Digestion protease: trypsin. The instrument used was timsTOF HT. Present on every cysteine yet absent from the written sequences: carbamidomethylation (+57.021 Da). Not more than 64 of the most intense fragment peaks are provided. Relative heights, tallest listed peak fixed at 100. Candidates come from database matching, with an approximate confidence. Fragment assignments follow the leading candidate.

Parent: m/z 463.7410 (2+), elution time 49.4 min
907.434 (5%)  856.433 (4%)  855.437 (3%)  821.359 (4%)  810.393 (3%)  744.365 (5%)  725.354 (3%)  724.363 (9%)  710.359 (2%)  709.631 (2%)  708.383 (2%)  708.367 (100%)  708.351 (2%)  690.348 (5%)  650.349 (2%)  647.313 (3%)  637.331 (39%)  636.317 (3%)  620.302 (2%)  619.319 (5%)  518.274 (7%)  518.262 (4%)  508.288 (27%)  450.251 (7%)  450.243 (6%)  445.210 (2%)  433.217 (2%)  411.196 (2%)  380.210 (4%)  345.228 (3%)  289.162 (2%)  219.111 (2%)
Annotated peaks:
219.111 → b(2)
345.228 → y(3)
508.288 → y(4)
619.319 → y(5)-H2O
620.302 → y(5)-NH3
637.331 → y(5)
708.367 → y(6)
855.437 → y(7)
Peptide matches:
1) AFAEYGLR, 0.99
PTMs: none
Molecular formula: C43H63N11O12
Explained intensity: 66%
Order not shown by the fragments: G6-R8